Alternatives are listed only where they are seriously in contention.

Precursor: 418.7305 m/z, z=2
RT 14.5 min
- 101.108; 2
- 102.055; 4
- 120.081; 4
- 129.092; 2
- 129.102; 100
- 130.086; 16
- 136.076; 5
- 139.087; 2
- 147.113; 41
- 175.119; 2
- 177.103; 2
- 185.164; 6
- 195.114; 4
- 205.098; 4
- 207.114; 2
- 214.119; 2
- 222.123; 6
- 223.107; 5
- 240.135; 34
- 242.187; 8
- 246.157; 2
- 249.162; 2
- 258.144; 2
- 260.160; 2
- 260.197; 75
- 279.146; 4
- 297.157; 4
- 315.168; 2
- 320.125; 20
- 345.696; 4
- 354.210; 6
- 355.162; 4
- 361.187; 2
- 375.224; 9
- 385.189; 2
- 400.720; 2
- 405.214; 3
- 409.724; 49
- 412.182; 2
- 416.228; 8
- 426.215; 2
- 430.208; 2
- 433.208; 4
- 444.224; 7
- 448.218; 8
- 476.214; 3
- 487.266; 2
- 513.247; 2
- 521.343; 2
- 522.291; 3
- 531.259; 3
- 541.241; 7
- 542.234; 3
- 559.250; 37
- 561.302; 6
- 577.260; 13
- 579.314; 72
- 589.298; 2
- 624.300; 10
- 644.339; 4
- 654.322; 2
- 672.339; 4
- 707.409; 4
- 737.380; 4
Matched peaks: y1-H2O at 129.102; y2 at 260.197; y5 at 579.314; precursor-H2O++ at 409.724; y1 at 147.113; b5-H2O at 559.250; b2-H2O at 240.135; int. GFD at 320.125; y1-NH3 at 130.086; b5 at 577.260; y3 at 375.224; int. KGFD at 448.218; y2-H2O at 242.187; b4-H2O at 444.224; y6++ at 354.210; y5-H2O at 561.302; b4-NH3++ at 223.107; a1 at 102.055; b3-H2O at 297.157; imm(F) at 120.081; int. GF at 205.098; y6 at 707.409; int. GFDL at 433.208; b6-H2O at 672.339; y6-NH3++ at 345.696; y4 at 522.291; int. GF-CO at 177.103; imm(K) at 101.108; b3 at 315.168; b2 at 258.144
Match: EKGFDLK
Conf.: 99%
Molecular formula: C38H61N9O12
Calculated mass: 835.4440 Da
Precursor mass error: +3.0 ppm
Explained intensity: 83%
Protein: Dihydrolipoyl dehydrogenase (Celly_0193, F0RGK3)
Residues: 366-372
Observed mass: 835.446 Da

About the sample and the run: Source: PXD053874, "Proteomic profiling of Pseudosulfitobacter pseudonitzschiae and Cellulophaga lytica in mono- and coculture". The study's record names Cellulophaga lytica and Pseudosulfitobacter pseudonitzschiae. Experimental condition: material: cells from agar colonies; medium: RMAR agar (1.2% agar). Proteins were subjected to digestion with trypsin. Instrument used: Orbitrap Exploris 480. Fragmentation used: HCD.